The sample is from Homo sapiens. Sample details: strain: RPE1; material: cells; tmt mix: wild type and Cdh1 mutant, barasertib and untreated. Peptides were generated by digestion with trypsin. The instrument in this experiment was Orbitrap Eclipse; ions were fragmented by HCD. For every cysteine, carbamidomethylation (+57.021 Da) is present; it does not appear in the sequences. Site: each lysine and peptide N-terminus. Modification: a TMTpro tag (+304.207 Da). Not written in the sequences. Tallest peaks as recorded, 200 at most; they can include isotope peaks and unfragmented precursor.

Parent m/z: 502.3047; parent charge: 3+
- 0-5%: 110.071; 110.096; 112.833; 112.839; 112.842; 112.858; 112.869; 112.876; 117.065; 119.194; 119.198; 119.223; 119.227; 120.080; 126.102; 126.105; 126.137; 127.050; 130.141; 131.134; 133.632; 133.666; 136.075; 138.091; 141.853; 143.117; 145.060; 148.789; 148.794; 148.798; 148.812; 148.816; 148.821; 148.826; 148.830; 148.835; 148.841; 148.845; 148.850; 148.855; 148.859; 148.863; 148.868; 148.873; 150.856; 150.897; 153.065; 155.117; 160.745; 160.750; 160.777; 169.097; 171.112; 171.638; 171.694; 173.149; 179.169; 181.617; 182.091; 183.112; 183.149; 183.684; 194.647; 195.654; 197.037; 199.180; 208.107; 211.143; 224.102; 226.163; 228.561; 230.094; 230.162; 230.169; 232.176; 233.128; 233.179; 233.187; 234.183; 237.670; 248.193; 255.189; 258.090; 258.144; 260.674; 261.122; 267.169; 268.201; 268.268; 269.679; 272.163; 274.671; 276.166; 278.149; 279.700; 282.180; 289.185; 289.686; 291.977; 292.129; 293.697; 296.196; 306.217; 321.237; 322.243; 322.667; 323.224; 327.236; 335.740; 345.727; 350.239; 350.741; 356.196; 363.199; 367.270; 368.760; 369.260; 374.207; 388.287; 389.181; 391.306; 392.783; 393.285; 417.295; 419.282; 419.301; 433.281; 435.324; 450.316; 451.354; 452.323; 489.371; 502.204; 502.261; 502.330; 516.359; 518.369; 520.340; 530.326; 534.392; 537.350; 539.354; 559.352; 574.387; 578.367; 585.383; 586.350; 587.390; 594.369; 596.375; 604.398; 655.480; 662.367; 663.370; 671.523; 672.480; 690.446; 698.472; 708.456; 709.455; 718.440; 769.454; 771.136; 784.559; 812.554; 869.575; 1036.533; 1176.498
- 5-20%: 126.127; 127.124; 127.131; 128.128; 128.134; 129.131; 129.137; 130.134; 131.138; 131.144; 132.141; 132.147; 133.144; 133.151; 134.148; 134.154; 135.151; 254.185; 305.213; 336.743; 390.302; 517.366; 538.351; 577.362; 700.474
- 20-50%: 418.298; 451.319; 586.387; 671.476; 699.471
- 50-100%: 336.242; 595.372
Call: LVS[Phospho]LIGSK (99%)
Formula: C53[13C]14H120N11[15N]4O20P
Mass error: -0.0 ppm
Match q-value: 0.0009
Species: Homo sapiens
Precursor neutral mass: 1503.892 Da
Residues whose order the peaks leave open: S3-L4
Assignments:
117.065	GS-28 internal
126.127	tag reporter
127.050	GS-18 internal
127.124	tag reporter
127.131	tag reporter
128.128	tag reporter
128.134	tag reporter
129.131	tag reporter
129.137	tag reporter
130.134	tag reporter
130.141	tag reporter
131.134	tag reporter
131.138	tag reporter
131.144	tag reporter
132.141	tag reporter
132.147	tag reporter
133.144	tag reporter
133.151	tag reporter
134.148	tag reporter
134.154	tag reporter
135.151	tag reporter
143.117	IG-28 internal
145.060	GS internal
171.112	IG internal
226.163	y1^2+
258.144	IGS internal
260.674	y2-18^2+
269.679	y2^2+
289.185	y3-18^2+
289.686	y3-18^2+ isotope
305.213	intact tag
306.217	intact tag isotope
345.727	y4-18^2+
390.302	a1
391.306	a1 isotope
418.298	b1
419.301	b1 isotope
451.319	y1
452.323	y1 isotope
489.371	a2
517.366	b2
518.369	b2 isotope
520.340	y2-18
538.351	y2
539.354	y2 isotope
577.362	y3-18
578.367	y3-18 isotope
586.387	b3-98
587.390	b3-98 isotope
595.372	y3
596.375	y3 isotope
690.446	y4-18
699.471	b4-98
700.474	b4-98 isotope
708.456	y4
709.455	y4 isotope
812.554	b5-98
869.575	b6-98